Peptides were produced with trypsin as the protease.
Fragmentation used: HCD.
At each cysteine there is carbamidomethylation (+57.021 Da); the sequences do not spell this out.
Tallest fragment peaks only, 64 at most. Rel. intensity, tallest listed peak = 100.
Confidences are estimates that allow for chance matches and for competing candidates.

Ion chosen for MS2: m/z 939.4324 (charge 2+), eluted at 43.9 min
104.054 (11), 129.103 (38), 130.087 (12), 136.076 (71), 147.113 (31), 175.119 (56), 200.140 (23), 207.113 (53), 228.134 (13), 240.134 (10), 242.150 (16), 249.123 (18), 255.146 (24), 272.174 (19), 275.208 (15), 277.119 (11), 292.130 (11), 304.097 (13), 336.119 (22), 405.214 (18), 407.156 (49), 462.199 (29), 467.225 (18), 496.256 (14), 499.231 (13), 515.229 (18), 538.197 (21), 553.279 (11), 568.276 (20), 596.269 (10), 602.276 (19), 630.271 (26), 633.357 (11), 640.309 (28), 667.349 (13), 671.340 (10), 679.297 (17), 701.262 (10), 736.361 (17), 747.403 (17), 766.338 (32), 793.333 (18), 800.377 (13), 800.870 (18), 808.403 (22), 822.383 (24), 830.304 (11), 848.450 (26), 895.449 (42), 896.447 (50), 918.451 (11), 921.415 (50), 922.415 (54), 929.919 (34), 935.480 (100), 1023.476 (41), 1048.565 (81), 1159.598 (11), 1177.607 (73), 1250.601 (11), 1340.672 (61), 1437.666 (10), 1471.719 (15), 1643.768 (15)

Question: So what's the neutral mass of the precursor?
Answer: M = (m/z − 1.00728) × 2 = 1876.850 Da.

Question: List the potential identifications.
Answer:
- AYGDMYELSTNTQEKK - 99%

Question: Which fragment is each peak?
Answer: [(104.054, "imm M"), (129.103, "y1-H2O"), (130.087, "y1-NH3"), (136.076, "imm Y"), (147.113, "y1"), (207.113, "a2"), (275.208, "y2"), (292.130, "b3"), (304.097, "int. GDM"), (336.119, "int. YGD"), (407.156, "b4"), (538.197, "b5"), (633.357, "y5"), (701.262, "b6"), (736.361, "y12++"), (747.403, "y6"), (822.383, "y14++"), (830.304, "b7"), (848.450, "y7"), (918.451, "y8-NH3"), (935.480, "y8"), (1048.565, "y9"), (1159.598, "y10-H2O"), (1177.607, "y10"), (1340.672, "y11"), (1471.719, "y12"), (1643.768, "y14")]

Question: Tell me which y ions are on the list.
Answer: y1, y2, y5, y6, y7, y8, y9, y10, y11, y12 and y14.

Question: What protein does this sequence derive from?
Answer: Regulator of microtubule dynamics protein 2 (RMDN2, Q96LZ7), residues 223 to 238.

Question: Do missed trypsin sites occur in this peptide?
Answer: Yes, 1: after K15.

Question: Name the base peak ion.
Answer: m/z 935.480 is assigned as y8, that is, the last 8 residues (STNTQEKK), charge 1+.